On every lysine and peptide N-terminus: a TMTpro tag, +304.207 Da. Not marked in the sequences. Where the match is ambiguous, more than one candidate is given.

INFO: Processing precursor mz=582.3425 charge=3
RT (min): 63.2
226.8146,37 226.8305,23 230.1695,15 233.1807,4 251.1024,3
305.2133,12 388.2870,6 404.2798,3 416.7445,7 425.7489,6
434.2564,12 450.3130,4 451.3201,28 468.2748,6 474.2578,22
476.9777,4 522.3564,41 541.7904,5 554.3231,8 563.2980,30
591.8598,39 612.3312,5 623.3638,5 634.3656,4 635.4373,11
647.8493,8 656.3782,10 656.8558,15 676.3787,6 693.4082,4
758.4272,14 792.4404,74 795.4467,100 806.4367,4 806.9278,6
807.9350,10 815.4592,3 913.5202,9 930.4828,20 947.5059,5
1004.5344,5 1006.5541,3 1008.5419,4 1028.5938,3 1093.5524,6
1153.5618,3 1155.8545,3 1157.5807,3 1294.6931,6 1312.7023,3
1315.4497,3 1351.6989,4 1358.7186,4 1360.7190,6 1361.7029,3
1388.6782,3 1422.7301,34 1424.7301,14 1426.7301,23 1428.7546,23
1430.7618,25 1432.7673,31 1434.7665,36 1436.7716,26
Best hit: EELRDYLAK - very strong
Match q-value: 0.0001
From protein: Aerobactin siderophore biosynthesis protein iucB (iucB, Q6MMQ1)
Protein positions: 187-195
Species: Bdellovibrio bacteriovorus
Observed mass: 1744.006 Da
Fragment annotation:
* 451.3201 = y1
* 522.3564 = y2
* 635.4373 = y3
* 913.5202 = y5
* 591.8598 = y7++
* 656.3782 = y8++
* 434.2564 = b1
* 563.2980 = b2
* 676.3787 = b3
* 416.7445 = b4++
* 947.5059 = b5
* 474.2578 = b5++
* 612.3312 = b7++
* 1294.6931 = b8
* 647.8493 = b8++
* 815.4592 = b4-NH3
* 930.4828 = b5-NH3
* 1093.5524 = b6-NH3
* 305.2133 = whole tag

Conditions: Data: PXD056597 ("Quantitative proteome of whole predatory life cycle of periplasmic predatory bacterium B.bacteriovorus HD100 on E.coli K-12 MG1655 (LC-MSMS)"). The sample originates from Bdellovibrio bacteriovorus HD100. Experimental condition: strain: HD100 and K-12 MG1655; material: cell pellet; genotype: wild type; medium: Ca/HEPES buffer. The protein sample was treated with trypsin for digestion. Which instrument? Orbitrap Fusion Lumos.